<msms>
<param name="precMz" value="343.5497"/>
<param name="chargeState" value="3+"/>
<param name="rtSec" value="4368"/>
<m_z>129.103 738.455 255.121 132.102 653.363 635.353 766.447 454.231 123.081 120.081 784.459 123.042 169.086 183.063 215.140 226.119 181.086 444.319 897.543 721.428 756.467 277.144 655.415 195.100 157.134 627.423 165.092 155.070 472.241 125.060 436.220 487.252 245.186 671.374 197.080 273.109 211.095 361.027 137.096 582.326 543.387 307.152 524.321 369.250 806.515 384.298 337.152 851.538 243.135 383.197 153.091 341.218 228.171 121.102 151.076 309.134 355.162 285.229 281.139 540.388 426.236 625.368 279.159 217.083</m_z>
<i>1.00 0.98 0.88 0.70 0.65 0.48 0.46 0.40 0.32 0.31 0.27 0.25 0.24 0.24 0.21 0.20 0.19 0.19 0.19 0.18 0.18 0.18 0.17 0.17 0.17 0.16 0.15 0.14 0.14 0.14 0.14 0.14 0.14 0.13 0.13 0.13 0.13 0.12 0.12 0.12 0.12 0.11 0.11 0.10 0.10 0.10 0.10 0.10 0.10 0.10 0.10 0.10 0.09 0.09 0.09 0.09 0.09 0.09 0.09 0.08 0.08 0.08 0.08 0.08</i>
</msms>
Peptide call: IEDKVKALL - possible / EDIKKGILL - possible
The fragments do not clearly separate these candidates.
Neutral mass: 1027.627 Da
Marked peaks (top candidate): y1 (132.102); a2 (215.140); b2 (243.135); y2 (245.186); y4 (444.319); y5 (543.387); a7 (756.467); b7-H2O (766.447); b7 (784.459); b8 (897.543)

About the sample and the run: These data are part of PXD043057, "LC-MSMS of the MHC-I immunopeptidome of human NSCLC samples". Origin (species): Homo sapiens. The sample: material: lung tumor tissue; clinical group: non-small cell lung carcinoma; extract: MHC class I immunoprecipitation (W6/32), eluted peptides. The samples were not digested with a protease. Acquisition was done on orbitrap.